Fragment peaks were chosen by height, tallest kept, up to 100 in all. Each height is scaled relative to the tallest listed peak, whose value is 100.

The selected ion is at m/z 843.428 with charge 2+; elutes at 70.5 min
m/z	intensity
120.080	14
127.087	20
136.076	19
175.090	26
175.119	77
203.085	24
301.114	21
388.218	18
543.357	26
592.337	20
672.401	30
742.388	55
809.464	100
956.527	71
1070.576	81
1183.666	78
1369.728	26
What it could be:
1. AMNGELNFHEALLAR | 99%
PTMs: none; Monoisotopic mass: 1684.8355 Da; Explained intensity: 92%; Bonds covered: 9 of 14; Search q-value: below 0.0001; Protein: Phosphoserine phosphatase (Pden_0812, A1B080); Neutral mass: 1684.841 Da
Fragment annotation:
m/z 120.080: imm F
m/z 175.090: a2
m/z 175.119: y1
m/z 203.085: b2
m/z 301.114: internal NGE
m/z 543.357: y5
m/z 592.337: y10^2
m/z 672.401: y6
m/z 742.388: y13^2
m/z 809.464: y7
m/z 956.527: y8
m/z 1070.576: y9
m/z 1183.666: y10
m/z 1369.728: y12

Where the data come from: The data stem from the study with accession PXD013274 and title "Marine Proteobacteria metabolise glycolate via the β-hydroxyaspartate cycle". In terms of species, the sample is from Paracoccus denitrificans PD1222. Mid-exponential cells in minimal medium with succinate or glycolate; SDS lysis with heat and sonication, TCEP reduction, iodoacetamide alkylation, SP3 cleanup, trypsin digestion, C18 desalting; LC-MS/MS on Q Exactive. Sample details: strain: PD1222; material: cells; time: mid-exponential phase; extract: SDS lysate, tryptic peptides (SP3). Proteins were proteolysed with trypsin. Spectrometer: Q Exactive.